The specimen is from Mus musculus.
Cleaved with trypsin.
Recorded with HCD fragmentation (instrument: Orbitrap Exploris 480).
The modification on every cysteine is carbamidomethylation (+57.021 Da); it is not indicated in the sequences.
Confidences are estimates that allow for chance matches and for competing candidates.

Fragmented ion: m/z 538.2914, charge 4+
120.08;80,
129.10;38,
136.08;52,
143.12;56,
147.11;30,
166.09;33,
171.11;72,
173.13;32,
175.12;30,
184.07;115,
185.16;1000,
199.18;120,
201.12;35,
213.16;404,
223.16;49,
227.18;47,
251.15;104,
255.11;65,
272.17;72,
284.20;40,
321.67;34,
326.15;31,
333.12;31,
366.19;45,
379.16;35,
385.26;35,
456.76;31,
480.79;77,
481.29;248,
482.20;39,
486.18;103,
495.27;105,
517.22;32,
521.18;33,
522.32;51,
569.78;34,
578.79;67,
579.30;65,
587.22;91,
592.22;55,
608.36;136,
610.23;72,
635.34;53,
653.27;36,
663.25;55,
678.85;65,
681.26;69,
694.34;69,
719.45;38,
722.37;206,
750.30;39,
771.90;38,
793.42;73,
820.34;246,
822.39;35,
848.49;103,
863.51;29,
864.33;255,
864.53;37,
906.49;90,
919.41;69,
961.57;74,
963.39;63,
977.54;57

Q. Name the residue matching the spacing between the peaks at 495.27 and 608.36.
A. The separation is 113.09, consistent with leucine or isoleucine (L/I) at residue mass 113.08.

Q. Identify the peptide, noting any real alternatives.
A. HIPFLVSSIEDFKDHIPR (99%)

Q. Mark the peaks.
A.
y1	175.12
y2	272.17
y3	385.26
y7(2+)	456.76
y9(2+)	578.79
y10(2+)	635.34
y11(2+)	678.85
y12(2+)	722.37
y13(2+)	771.90
b2	251.15
b4	495.27
b5	608.36
y9-H2O(2+)	569.78
a2	223.16
F immonium	120.08

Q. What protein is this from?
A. Nck-associated protein 1 (Nckap1, P28660), residues 931 to 948.

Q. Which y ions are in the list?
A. y1, y2, y3, y7, y9, y10, y11, y12 and y13.

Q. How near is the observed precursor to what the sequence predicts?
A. m/z (calc) = 538.2903; error = +2.1 ppm.

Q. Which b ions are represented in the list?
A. b2, b4 and b5.